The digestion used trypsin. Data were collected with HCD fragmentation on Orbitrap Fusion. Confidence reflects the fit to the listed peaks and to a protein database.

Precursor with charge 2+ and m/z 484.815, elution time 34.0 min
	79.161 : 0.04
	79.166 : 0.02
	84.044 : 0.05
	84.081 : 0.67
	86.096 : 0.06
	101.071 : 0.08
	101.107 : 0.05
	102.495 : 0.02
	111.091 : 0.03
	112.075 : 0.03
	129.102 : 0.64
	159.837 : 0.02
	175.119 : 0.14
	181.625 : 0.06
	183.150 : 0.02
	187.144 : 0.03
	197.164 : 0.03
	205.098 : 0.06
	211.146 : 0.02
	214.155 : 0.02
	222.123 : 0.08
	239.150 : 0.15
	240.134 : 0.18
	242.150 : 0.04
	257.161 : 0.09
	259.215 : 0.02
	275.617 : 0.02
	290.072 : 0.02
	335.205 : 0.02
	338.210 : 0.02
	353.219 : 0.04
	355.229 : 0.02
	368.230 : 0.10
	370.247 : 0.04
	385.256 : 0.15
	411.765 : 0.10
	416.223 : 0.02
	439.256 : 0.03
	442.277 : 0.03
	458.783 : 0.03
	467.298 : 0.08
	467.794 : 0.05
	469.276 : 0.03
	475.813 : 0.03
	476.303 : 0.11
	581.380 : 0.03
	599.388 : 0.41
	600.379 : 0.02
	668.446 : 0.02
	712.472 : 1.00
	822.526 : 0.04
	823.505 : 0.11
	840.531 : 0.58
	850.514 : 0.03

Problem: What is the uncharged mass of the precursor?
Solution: Mass (neutral) 967.615 Da, computed as (m/z − 1.00728) × 2.

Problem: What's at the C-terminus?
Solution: R, arginine.

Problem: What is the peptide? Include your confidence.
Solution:
1) KQLLTPLR: 99%

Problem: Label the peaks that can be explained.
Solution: 175.119 (y1); 385.256 (y3); 599.388 (y5); 712.472 (y6); 840.531 (y7); 257.161 (b2); 370.247 (b3); 368.230 (y3-NH3); 469.276 (y4-NH3); 581.380 (y5-H2O); 822.526 (y7-H2O); 823.505 (y7-NH3); 411.765 (y7-H2O(2+)); 239.150 (b2-H2O); 240.134 (b2-NH3); 353.219 (b3-NH3); 101.107 (a1); 475.813 (p-H2O(2+)); 476.303 (p-NH3(2+)); 183.150 (PL-CO internal); 211.146 (PL internal); 214.155 (QL-CO internal); 242.150 (QL internal); 84.044 (imm(Q-NH3)); 84.081 (imm(K-NH3)); 86.096 (imm(L/I)); 101.071 (imm(Q))

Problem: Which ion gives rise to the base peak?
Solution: For m/z 712.472, the assignment is y6: the last 6 residues (LLTPLR), charge 1+.